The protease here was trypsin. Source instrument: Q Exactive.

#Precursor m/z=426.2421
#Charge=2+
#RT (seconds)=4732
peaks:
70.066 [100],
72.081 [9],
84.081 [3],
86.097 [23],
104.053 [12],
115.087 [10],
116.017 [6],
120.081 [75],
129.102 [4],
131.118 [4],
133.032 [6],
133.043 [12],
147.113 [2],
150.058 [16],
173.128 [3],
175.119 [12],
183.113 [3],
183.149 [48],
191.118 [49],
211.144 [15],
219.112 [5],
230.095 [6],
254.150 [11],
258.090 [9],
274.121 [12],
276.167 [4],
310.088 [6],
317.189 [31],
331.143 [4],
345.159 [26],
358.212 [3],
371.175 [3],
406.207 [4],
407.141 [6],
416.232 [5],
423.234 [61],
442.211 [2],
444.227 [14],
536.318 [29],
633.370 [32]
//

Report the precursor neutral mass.
The calculation (m/z − 1.00728) × 2 returns 850.470 Da.

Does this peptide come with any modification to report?
No, none.

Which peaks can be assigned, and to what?
175.119 (y1 +R), 276.167 (y2 +T), 423.234 (y3 +F), 536.318 (y4 +I), 633.370 (y5 +P), 317.189 (y5++), 219.112 (b2 +AF), 406.207 (y3-NH3), 191.118 (a2), 183.149 (int(PI-CO)), 211.144 (int(PI)), 358.212 (int(FPI)), 70.066 (Imm-P), 86.097 (Imm-L/I), 120.081 (Imm-F)

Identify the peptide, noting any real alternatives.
{"AFPIFTR": "firm"}

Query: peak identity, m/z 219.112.
m/z 219.112, ion b2, the first 2 residues (AF), charge 1+.

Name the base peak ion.
Peak m/z 70.066 -> Imm-P: the immonium ion of proline.

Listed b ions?
b2.

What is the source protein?
Aminopeptidase like 1 (A0A8P4G9P6), residues 130 to 136; the same sequence is also encoded elsewhere (other genes: 2).